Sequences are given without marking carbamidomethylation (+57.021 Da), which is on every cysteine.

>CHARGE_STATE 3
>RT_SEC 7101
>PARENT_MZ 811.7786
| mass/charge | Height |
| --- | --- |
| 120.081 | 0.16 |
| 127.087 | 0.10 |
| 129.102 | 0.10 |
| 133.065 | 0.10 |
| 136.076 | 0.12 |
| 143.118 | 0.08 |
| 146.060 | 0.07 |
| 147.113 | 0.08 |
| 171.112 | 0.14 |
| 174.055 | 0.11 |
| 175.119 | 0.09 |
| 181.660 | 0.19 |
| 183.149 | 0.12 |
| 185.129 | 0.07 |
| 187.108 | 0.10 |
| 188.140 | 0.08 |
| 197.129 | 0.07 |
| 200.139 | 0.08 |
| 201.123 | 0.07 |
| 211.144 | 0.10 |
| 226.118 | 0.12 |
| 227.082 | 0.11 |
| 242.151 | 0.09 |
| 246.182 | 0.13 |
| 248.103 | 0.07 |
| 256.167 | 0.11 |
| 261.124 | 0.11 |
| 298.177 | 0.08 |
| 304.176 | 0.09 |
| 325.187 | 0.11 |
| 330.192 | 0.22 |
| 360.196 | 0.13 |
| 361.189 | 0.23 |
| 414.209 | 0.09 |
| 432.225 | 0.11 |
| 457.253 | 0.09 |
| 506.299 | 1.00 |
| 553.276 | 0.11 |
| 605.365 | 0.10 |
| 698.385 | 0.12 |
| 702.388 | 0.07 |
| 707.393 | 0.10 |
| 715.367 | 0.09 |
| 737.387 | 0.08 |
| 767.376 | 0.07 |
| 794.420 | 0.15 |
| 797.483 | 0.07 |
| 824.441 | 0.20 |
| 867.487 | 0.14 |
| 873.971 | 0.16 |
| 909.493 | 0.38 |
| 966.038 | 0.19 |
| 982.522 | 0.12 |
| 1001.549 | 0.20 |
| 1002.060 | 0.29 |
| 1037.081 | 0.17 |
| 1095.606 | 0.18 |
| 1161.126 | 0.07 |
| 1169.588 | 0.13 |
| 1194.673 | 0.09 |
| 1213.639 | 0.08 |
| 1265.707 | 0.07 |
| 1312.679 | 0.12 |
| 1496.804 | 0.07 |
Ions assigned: 147.11 y1 | 246.18 y2 | 506.30 y4 | 605.37 y5 | 867.49 y7 | 982.52 y8 | 1095.61 y9 | 1194.67 y10 | 1265.71 y11 | 824.44 y15 2+ | 873.97 y16 2+ | 909.49 y17 2+ | 966.04 y18 2+ | 1001.55 y19 2+ | 1037.08 y20 2+ | 171.11 b2 | 361.19 b3 | 432.23 b4 | 129.10 y1-H2O | 414.21 b4-H2O | 143.12 a2 | 185.13 internal AL | 197.13 internal VP | 248.10 internal GW[Trp->Kynurenin] | 256.17 internal AAL | 261.12 internal PY | 136.08 imm Y
Putative peptide: LGW[Trp->Kynurenin]AALAVGTSHAVLDYVVPYVK
Conf.: strong
Could also be: -
Precursor mass error: +1.5 ppm
Backbone bonds with an ion: 16 of 22
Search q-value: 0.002
From protein: Probable acyl-CoA dehydrogenase FadE24 (fadE24, P95187)
Precursor neutral mass: 2432.314 Da

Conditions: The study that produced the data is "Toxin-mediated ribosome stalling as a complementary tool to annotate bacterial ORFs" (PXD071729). The biological material was derived from Mycobacterium tuberculosis H37Rv. The protease here was trypsin. These spectra were measured on Orbitrap Eclipse.